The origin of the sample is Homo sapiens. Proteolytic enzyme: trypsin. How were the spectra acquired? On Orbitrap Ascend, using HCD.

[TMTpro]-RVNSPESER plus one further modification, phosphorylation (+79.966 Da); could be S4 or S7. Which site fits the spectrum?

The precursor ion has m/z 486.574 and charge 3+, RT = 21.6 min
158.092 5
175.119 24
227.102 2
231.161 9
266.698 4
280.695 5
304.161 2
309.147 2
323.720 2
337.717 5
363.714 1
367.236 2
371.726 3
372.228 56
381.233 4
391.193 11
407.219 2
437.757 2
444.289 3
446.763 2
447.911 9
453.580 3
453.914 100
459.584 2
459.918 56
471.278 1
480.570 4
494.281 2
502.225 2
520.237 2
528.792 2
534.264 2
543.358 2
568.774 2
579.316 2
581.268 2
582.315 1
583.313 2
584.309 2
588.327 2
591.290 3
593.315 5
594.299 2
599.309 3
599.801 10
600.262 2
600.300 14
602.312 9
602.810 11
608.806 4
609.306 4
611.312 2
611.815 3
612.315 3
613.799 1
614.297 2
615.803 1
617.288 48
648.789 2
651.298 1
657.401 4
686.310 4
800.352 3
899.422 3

The site is S4: [TMTpro]-RVNS[Phospho]PESER. ion(s): y5++ at 309.147, y3+ at 391.193 and y5+ at 617.288 | fits: S4 | does not fit: S7.

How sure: 99%
Ion assignments: 158.092 (y1-NH3+) | 175.119 (y1+) | 227.102 (internal PE) | 231.161 (b1++) | 280.695 (b2++) | 304.161 (y2+) | 309.147 (y5++) | 337.717 (b3++) | 372.228 (b4-H3PO4++) | 391.193 (y3+) | 453.914 (parent-H3PO4+++) | 480.570 (parent-H2O+++) | 502.225 (y4-H2O+) | 520.237 (y4+) | 528.792 (b7-H3PO4++) | 534.264 (b6++) | 543.358 (b2-NH3+) | 568.774 (b7-H2O++) | 593.315 (b8-H3PO4++) | 600.262 (y5-NH3+) | 617.288 (y5+) | 657.401 (b3-NH3+) | 686.310 (y6-H3PO4+) | 800.352 (y7-H3PO4+) | 899.422 (y8-H3PO4+)